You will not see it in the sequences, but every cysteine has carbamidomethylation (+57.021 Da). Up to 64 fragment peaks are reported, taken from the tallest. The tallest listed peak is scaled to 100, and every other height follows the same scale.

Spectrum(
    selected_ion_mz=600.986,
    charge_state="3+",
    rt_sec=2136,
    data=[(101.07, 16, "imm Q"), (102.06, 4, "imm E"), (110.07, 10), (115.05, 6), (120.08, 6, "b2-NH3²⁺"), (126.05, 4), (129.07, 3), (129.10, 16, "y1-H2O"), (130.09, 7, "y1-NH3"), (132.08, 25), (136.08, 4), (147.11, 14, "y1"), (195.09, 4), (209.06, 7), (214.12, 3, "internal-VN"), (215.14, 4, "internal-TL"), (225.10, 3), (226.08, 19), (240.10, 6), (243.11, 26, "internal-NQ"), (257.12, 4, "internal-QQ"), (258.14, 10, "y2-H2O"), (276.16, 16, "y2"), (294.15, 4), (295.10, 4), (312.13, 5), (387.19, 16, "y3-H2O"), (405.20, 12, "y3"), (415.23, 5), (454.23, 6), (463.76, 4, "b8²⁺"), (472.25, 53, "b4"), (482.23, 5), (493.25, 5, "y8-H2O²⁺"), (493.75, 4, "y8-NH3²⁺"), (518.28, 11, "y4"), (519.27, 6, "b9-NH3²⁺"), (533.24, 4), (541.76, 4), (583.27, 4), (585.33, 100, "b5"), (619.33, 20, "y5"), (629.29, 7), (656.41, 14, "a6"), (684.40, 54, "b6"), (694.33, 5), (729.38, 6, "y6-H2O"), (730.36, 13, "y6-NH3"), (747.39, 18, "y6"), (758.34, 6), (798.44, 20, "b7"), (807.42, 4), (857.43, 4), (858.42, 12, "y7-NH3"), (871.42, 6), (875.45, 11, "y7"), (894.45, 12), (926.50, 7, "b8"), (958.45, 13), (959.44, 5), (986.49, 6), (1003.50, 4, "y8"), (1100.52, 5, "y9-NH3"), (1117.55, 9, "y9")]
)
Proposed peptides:
#1 RVTDLVNQQQTLEEK (99%)
Modifications: none | Elemental formula: C75H129N23O28 | Explained intensity: 73% | Bonds covered: 11 of 14 | Protein match: Outer dense fiber protein 2 (ODF2, Q5BJF6) | Organism: Homo sapiens

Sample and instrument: Species of origin: Homo sapiens. Experimental condition: material: ejaculated spermatozoa. Dissociation method: HCD.